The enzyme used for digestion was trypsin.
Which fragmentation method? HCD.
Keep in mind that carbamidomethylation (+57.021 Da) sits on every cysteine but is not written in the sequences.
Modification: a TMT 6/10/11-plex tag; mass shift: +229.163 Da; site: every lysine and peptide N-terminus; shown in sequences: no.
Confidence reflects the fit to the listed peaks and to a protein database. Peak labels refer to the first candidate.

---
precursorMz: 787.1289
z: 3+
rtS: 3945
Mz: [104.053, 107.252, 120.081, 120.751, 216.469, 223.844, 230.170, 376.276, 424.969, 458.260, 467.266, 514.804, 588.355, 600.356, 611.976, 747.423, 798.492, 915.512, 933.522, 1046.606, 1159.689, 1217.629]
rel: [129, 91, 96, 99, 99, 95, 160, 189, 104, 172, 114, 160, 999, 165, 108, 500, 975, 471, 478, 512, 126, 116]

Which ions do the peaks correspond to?
376.276 (y1 +K); 588.355 (y3 +PD); 798.492 (y5 +PL); 600.356 (b3 +LEQ); 747.423 (b4 +F); 933.522 (b6 +VS); 1046.606 (b7 +I); 1159.689 (b8 +L); 915.512 (b6-18); 104.053 (M immonium); 120.081 (F immonium); 230.170 (whole tag)

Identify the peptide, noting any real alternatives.
LEQFVSILMASIPLPDK, 99%

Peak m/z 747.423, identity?
Identity of m/z 747.423: b4 - the first 4 residues (LEQF), charge 1+.